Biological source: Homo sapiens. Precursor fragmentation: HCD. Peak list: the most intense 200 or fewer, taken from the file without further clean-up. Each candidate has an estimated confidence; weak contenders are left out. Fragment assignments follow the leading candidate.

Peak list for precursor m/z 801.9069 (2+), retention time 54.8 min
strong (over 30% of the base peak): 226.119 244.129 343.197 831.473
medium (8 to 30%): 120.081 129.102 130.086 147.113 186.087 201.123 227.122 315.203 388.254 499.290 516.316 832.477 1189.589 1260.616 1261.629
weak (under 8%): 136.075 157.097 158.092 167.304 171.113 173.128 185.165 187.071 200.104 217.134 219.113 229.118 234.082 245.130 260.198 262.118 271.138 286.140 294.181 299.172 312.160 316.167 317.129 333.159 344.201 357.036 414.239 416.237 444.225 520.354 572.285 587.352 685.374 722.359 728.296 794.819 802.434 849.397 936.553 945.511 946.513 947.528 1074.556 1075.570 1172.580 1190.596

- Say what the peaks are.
  147.113 (y1), 260.198 (y2), 388.254 (y4), 516.316 (y5), 587.352 (y6), 831.473 (y8), 416.237 (y8^2), 945.511 (y9), 1074.556 (y10), 1189.589 (y11), 1260.616 (y12), 244.129 (b2), 343.197 (b3), 414.239 (b4), 129.102 (y1-H2O), 130.086 (y1-NH3), 499.290 (y5-NH3), 226.119 (b2-H2O), 315.203 (a3), 158.092 (int(QG-CO)), 171.113 (int(VA)), 186.087 (int(QG)), 187.071 (int(AD)), 200.104 (int(AQ)), 217.134 (int(PF-CO)), 219.113 (int(FA)), 245.130 (int(PF)), 286.140 (int(VAD)), 316.167 (int(PFA)), 444.225 (int(PFAQ)), 572.285 (int(PFAQGA)), 120.081 (F immonium), 227.122 (b2-H2O 13C), 344.201 (b3 13C), 832.477 (y8 13C), 946.513 (y9 13C), 1190.596 (y11 13C), 1261.629 (y12 13C)

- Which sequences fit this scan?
  1. (carb)-SLVADENPFAQGALK (confidence 0.99)